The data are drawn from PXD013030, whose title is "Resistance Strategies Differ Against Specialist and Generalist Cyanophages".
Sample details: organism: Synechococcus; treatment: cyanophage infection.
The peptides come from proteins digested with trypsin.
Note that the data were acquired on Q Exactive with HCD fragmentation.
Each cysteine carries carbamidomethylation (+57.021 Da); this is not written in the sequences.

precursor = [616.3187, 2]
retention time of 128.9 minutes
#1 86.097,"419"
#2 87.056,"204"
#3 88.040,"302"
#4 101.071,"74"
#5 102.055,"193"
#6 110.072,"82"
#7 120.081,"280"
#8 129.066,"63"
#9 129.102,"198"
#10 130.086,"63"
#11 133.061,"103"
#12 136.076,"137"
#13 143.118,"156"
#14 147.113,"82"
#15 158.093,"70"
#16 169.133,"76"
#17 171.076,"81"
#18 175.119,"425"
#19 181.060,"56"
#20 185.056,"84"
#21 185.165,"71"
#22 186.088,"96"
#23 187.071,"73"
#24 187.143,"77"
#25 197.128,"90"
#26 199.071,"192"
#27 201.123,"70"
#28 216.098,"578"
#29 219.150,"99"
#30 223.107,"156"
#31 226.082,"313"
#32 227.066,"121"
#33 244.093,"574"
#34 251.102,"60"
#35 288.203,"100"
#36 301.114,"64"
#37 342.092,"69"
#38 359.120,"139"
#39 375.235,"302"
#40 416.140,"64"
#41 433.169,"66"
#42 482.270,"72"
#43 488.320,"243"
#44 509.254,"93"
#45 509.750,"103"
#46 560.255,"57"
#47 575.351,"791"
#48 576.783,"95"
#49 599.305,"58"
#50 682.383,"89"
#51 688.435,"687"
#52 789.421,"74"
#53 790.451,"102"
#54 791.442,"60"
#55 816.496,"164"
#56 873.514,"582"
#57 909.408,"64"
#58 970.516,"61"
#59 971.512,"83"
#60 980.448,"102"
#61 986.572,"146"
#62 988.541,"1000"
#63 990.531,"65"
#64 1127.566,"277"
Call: NEDGQLTLSVR, probability 0.99
Calculated mass: 1230.6204 Da; Error: +2.0 ppm; Backbone bonds with an ion: 6 of 10; Measured neutral mass: 1230.623 Da
Marked peaks: imm(L/I) 86.097, a1 87.056, imm(D) 88.040, imm(Q) 101.071, imm(E) 102.055, y1-NH3 158.093, y1 175.119, int GQ 186.088, int LS 201.123, a2 216.098, b2-H2O 226.082, b2-NH3 227.066, b2 244.093, int DGQ 301.114, b3-NH3 342.092, b3 359.120, b4 416.140, y5 575.351, y6 688.435, y7 816.496, y8 873.514, y9-NH3 971.512, y9 988.541